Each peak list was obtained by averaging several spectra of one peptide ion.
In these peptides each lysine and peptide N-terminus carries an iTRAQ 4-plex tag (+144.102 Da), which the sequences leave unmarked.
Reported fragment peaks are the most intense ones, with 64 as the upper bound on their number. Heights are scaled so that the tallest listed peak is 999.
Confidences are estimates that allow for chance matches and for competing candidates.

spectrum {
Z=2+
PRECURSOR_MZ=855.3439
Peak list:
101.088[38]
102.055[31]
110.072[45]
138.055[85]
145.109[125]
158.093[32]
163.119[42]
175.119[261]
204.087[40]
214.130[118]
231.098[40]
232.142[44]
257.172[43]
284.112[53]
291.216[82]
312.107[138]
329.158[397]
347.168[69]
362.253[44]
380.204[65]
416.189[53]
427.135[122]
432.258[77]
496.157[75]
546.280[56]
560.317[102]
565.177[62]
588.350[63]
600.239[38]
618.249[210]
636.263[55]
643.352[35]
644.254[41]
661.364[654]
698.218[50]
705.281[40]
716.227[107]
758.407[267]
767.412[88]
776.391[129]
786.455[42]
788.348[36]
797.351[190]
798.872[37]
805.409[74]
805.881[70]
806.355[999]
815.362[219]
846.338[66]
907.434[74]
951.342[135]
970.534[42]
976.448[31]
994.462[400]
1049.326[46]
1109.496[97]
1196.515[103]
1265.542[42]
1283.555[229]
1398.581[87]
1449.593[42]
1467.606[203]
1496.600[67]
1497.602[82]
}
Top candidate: S[+79.9663]DSSDSMDTGAGSIR
Estimated confidence: 99%
Mods: phosphorylation on S1
Molecular formula: C59[13C]3H105N19[15N]O32PS
Theoretical neutral mass: 1708.6733 Da
Matched intensity: 66%
Bond coverage: 11 of 14
Protein match: ATPase inhibitor, mitochondrial (Atp5if1, O35143)
Protein positions: 27-41
Taxon: Mus musculus
Residues the ladder does not order: G10-A11, G12-I14
Assigned peaks: cleaved tag = 145.109; y_1-NH3 = 158.093; y_1 = 175.119; a_1 = 284.112; b_1 = 312.107; b_2-H3PO4 = 329.158; b_3-H3PO4 = 416.189; b_2 = 427.135; y_4 = 432.258; b_3-H2O = 496.157; y_6 = 560.317; b_5-H3PO4 = 618.249; y_7-H2O = 643.352; y_7 = 661.364; b_5-H2O = 698.218; b_6-H3PO4 = 705.281; b_5 = 716.227; y_8 = 776.391; precursor-H3PO4 2+ = 806.355; precursor-H2O 2+ = 846.338; y_9 = 907.434; b_8-H3PO4 = 951.342; y_10-H2O = 976.448; y_10 = 994.462; b_8 = 1049.326; y_11 = 1109.496; y_12 = 1196.515; y_13-H2O = 1265.542; y_13 = 1283.555; y_14 = 1398.581

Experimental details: The sample material stems from Mus musculus. Note that fragmentation was by HCD.